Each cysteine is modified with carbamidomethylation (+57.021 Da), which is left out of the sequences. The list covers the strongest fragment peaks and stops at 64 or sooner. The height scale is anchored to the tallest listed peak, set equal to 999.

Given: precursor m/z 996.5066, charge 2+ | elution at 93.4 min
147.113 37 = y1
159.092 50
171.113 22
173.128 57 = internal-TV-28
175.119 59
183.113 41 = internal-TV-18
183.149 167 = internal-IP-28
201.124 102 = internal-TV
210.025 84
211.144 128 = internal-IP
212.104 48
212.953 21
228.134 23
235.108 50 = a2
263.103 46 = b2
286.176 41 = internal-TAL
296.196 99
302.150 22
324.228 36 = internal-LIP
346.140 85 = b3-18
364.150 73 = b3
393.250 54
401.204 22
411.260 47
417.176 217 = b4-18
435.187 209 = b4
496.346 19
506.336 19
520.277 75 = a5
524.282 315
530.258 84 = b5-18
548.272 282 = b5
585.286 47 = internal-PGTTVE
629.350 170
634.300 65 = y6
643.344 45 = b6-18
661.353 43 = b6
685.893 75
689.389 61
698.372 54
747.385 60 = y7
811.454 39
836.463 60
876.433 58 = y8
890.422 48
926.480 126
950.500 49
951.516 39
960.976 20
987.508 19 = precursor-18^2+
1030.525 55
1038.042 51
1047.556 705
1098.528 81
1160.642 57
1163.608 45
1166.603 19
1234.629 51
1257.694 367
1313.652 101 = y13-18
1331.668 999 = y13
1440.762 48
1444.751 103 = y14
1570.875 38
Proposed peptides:
- N(deam)FTALIPGTTVEILDGDSK	firm, 99%
Modified residues: deamidation on N1 | Elemental formula: C88H142N20O32 | Error: -5.6 ppm | Backbone bonds with an ion: 9 of 18 | From protein: Integrin beta-5 (ITGB5, P18084) | Position in protein: 347-365 | Taxon: Homo sapiens | Measured neutral mass: 1990.999 Da

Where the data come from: Sampled organism(s): Homo sapiens. Conditions of this sample: material: lung tissue; clinical group: lung adenocarcinoma tumor; method: nanoLC-MS/MS, Q Exactive Plus, data-dependent, label-free. Cleavage enzyme: trypsin. Frag. method: HCD.